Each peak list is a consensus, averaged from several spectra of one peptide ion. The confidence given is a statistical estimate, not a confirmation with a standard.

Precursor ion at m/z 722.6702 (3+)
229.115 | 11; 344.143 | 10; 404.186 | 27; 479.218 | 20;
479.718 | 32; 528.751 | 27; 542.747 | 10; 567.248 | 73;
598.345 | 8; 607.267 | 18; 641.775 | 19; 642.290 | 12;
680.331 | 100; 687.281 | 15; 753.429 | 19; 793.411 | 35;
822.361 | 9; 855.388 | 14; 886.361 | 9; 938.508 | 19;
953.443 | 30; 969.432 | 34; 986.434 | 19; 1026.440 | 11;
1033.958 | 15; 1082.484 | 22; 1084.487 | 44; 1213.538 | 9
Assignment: VEDINHNYVEC[Carbamidomethyl]LLYTFH
Conf.: 0.99
Modifications: carbamidomethylation on C11 | Calculated monoisotopic mass: 2164.9888 Da | Explained intensity: 71% | Order not fixed by the main ion series: N5-N7, Y8-V9, T15-H17
Explained peaks: 404.186 (y3 +TFH), 567.248 (y4 +Y), 680.331 (y5 +L), 793.411 (y6 +L), 953.443 (y7 +C[Carbamidomethyl]), 1082.484 (y8 +E), 855.388 (y13++), 969.432 (y15++ +DI), 1033.958 (y16++ +E), 229.115 (b2 +VE), 344.143 (b3 +D), 822.361 (b7), 1084.487 (b9 +YV), 542.747 (b9++), 1213.538 (b10 +E), 607.267 (b10++), 687.281 (b11++ +C[Carbamidomethyl])

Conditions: The sample was prepared from Zea mays. Dissociation method: CID.